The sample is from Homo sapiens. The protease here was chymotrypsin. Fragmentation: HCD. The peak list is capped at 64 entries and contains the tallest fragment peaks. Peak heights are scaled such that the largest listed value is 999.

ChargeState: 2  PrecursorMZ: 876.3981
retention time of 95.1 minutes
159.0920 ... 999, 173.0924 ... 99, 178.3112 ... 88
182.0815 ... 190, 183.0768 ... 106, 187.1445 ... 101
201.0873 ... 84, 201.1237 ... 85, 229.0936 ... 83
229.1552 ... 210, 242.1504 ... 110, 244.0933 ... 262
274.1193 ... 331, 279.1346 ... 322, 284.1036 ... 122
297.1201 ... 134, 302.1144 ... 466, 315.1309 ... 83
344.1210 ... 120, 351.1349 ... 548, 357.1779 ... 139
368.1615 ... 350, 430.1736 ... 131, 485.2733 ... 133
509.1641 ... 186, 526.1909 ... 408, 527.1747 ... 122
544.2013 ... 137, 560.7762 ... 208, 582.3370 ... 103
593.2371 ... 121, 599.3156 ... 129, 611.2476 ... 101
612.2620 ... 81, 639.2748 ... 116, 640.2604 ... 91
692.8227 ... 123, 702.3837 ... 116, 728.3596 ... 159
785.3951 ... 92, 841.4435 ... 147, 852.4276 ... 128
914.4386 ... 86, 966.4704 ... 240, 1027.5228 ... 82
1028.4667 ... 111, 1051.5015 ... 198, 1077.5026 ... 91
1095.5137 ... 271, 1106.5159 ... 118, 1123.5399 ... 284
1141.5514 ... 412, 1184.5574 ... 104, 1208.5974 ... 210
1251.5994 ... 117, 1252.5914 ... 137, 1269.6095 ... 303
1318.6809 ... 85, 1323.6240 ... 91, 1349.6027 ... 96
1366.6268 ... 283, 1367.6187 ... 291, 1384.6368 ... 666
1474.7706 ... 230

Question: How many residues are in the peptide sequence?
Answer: It contains 14 residues.

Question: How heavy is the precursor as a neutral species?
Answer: 1750.782 Da, the result of (m/z minus 1.00728) times 2.

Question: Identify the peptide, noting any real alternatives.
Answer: EANNDLENKIQDWY (confident, 99%)

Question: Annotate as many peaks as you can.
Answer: 159.0920 is immonium W; 1384.6368 is b_12; 302.1144 is internal DW; 1141.5514 is b_10; 526.1909 is b_5-H2O; 368.1615 is y_2; 274.1193 is internal DW-CO; 1269.6095 is b_11; 1367.6187 is b_12-NH3; 1123.5399 is b_10-H2O; 1366.6268 is b_12-H2O; 1095.5137 is y_8; 244.0933 is internal EN; 966.4704 is y_7; 1208.5974 is y_9; 182.0815 is y_1; 357.1779 is internal LEN; 544.2013 is b_5; 1252.5914 is b_11-NH3; 297.1201 is b_3-H2O; 485.2733 is internal LENK; 430.1736 is internal QDW; 852.4276 is y_6; 692.8227 is b_12^2+; 527.1747 is b_5-NH3; 593.2371 is y_4-H2O; 344.1210 is internal NND; 1251.5994 is b_11-H2O; 639.2748 is b_6-H2O; 1028.4667 is b_9; 242.1504 is internal IQ; 183.0768 is b_2-H2O; 611.2476 is y_4; 173.0924 is a_2; 1077.5026 is y_8-H2O; 1323.6240 is y_10; 640.2604 is b_6-NH3; 201.0873 is b_2; 229.0936 is internal NN; 315.1309 is b_3

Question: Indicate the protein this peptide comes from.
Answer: Keratin, type I cytoskeletal 9 (KRT9, P35527), residues 176 to 189.

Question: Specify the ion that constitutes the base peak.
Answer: Peak m/z 159.0920 -> immonium W: the immonium ion of tryptophan.

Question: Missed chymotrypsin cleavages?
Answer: Count: 2. Location: after L6 and W13.